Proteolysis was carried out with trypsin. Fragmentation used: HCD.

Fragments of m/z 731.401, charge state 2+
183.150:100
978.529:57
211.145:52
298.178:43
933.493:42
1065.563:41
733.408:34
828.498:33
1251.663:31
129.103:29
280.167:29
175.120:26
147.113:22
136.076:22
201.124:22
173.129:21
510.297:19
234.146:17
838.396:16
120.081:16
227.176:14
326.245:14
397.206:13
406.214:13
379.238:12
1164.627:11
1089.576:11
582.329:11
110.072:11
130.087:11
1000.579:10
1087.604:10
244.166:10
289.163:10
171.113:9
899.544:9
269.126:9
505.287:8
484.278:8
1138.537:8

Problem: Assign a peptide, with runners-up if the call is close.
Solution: PLSVSPGNTVLYSK
Certainty: 99%

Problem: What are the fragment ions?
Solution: 129.103 y1-H2O; 130.087 y1-NH3; 136.076 Y immonium; 147.113 y1; 173.129 internal-LS-CO; 183.150 a2; 201.124 internal-LS; 211.145 b2; 234.146 y2; 269.126 internal-PGN; 280.167 b3-H2O; 298.178 b3; 379.238 b4-H2O; 397.206 y3; 484.278 b5; 510.297 y4; 582.329 internal-PGNTVL; 978.529 y9; 1065.563 y10; 1164.627 y11; 1251.663 y12